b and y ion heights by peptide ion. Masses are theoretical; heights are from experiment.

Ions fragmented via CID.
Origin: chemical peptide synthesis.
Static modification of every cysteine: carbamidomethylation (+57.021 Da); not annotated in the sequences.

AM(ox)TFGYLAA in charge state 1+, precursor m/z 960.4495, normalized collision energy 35
467.196 1 b4
524.217 3 b5
641.329 9 y6
687.281 18 b6
742.377 13 y7
800.365 73 b7
871.402 100 b8
889.412 1 y8

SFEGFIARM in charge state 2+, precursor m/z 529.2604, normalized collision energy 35
150.058 2 y1
235.108 42 b2
245.644 1 y4 2+
306.159 27 y2
319.178 2 y5 2+
347.689 2 y6 2+
364.150 21 b3
377.197 55 y3
412.210 15 y7 2+
421.172 7 b4
454.735 100 b8 2+
485.744 12 y8 2+
490.281 60 y4
568.240 20 b5
637.349 16 y5
681.324 22 b6
694.370 61 y6
752.361 14 b7
823.413 75 y7
908.462 37 b8

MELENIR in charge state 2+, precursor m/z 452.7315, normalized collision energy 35
175.119 14 y1
261.090 45 b2
288.203 41 y2
322.690 3 y5 2+
374.174 11 b3
387.211 2 y6 2+
402.246 10 y3
503.217 4 b4
531.289 27 y4
617.260 1 b5
644.373 100 y5
730.344 8 b6
773.415 18 y6

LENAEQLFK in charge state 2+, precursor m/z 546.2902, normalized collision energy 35
243.134 31 b2
294.181 12 y2
357.177 6 b3
368.205 2 y6 2+
407.265 7 y3
425.227 5 y7 2+
428.214 8 b4
489.748 4 y8 2+
535.324 11 y4
557.257 2 b5
664.366 22 y5
685.315 4 b6
735.404 17 y6
798.399 6 b7
849.446 100 y7
945.468 9 b8
978.489 6 y8

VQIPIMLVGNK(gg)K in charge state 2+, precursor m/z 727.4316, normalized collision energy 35
228.134 23 b2
341.218 24 b3
386.737 2 y6 2+
389.251 7 y2
438.271 5 b4
452.258 3 y7 2+
503.294 7 y3
508.800 2 y8 2+
551.355 7 b5
557.326 31 y9 2+
560.315 24 y4
613.868 47 y10 2+
654.379 13 b11 2+
659.383 18 y5
677.897 11 y11 2+
682.396 12 b6
772.468 11 y6
795.480 7 b7
894.548 17 b8
903.508 11 y7
951.570 4 b9
1016.592 5 y8
1065.613 4 b10
1113.645 100 y9
1226.729 8 y10
1307.750 3 b11

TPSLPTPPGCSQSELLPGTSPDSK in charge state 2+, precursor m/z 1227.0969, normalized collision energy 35
399.224 2 b4
446.225 7 y4
533.257 5 y5
597.324 6 b6
634.304 2 y6
691.326 3 y7
788.378 100 y8
901.463 12 y9
928.938 64 y18 2+
979.462 1 y19 2+
1008.482 2 b10
1014.547 5 y10
1027.989 35 y20 2+
1084.531 12 y21 2+
1128.047 5 y22 2+
1143.589 3 y11
1176.573 3 y23 2+
1439.647 3 b14
1445.712 3 y14
1552.731 6 b15
1605.742 1 y15
1662.764 2 y16
1665.815 43 b16
1759.817 3 y17
1762.868 1 b17
1856.870 24 y18
1920.937 3 b19
1957.917 1 y19